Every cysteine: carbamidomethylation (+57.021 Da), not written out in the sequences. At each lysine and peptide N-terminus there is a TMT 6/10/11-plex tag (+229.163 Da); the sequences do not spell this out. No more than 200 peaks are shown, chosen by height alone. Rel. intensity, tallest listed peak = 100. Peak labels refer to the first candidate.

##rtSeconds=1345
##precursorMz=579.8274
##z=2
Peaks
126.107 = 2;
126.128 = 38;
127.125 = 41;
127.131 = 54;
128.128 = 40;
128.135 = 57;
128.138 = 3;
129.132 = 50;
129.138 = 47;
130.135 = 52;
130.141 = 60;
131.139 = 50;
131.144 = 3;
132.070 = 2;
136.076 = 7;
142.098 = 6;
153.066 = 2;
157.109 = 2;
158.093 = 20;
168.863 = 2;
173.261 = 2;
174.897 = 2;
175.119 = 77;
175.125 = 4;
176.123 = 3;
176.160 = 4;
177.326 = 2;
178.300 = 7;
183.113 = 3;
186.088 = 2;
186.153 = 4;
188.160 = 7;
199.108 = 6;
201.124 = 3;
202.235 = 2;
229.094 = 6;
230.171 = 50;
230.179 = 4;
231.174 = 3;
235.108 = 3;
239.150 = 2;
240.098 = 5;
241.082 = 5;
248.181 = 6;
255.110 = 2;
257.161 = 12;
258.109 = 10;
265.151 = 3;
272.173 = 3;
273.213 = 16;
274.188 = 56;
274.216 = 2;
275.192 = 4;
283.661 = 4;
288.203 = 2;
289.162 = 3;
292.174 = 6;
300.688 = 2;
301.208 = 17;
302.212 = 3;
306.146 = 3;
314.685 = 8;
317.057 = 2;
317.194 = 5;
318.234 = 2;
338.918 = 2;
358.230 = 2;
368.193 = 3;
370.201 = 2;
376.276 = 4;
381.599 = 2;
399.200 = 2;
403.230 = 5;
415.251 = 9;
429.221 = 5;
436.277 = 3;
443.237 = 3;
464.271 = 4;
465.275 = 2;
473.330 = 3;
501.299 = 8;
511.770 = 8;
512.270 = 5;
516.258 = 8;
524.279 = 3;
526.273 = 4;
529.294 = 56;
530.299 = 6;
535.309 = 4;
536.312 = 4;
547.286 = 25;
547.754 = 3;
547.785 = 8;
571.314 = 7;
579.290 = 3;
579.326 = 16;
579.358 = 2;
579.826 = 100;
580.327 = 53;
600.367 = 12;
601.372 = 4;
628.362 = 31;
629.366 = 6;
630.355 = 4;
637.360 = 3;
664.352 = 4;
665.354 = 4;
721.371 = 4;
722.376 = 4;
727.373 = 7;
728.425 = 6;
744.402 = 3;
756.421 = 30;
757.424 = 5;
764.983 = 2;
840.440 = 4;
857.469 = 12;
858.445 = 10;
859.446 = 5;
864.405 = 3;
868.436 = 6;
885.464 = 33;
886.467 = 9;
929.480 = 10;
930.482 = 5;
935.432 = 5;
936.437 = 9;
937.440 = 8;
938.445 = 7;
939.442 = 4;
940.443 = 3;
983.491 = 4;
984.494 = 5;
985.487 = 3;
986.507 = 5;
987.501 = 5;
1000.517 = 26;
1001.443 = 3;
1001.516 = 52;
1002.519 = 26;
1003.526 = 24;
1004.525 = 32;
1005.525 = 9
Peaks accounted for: 126.128 is reporter, 127.125 is reporter, 127.131 is reporter, 128.128 is reporter, 128.135 is reporter, 128.138 is reporter, 129.132 is reporter, 129.138 is reporter, 130.135 is reporter, 130.141 is reporter, 131.139 is reporter, 131.144 is reporter, 157.109 is y1-H2O, 158.093 is y1-NH3, 175.119 is y1, 176.123 is y1 M+1, 229.094 is int(NN), 230.171 is cleaved tag, 231.174 is cleaved tag M+1, 240.098 is int(QE-H2O), 257.161 is y2-NH3, 258.109 is int(QE), 273.213 is a1, 274.188 is y2, 274.216 is a1 M+1, 275.192 is y2 M+1, 301.208 is b1, 302.212 is b1 M+1, 403.230 is y3, 415.251 is b2, 501.299 is a3, 529.294 is b3, 530.299 is b3 M+1, 571.314 is parent-NH3^2, 579.826 is parent^2, 580.327 is parent^2 M+1, 600.367 is a4, 601.372 is a4 M+1, 628.362 is b4, 629.366 is b4 M+1, 630.355 is y5, 727.373 is y6-NH3, 728.425 is a5, 744.402 is y6, 756.421 is b5, 757.424 is b5 M+1, 840.440 is y7-H2O, 857.469 is a6, 858.445 is y7, 859.446 is y7 M+1, 868.436 is b6-NH3, 885.464 is b6, 886.467 is b6 M+1
Top candidate: ANNVQEVR, probability 0.99
PTMs: only the fixed ones
Formula: C45[13C]4H84N15[15N]O16
Calculated monoisotopic mass: 1157.6356 Da
Precursor mass error: +4.0 ppm
Matched intensity: 70%
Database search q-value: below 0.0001
Source protein: Mitochondrial disaggregase (Clpb, Q60649)
Residues: 144-151
Taxon: Mus musculus
Measured neutral mass: 1157.640 Da
Stretches of unproven order: none

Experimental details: The analysed material came from Mus musculus. Recorded for this sample: material: spinal cord, Triton X-100 insoluble fraction; extract: 0.5% Triton X-100 insoluble fraction. Cleaved with trypsin. The data come from Orbitrap Fusion Lumos.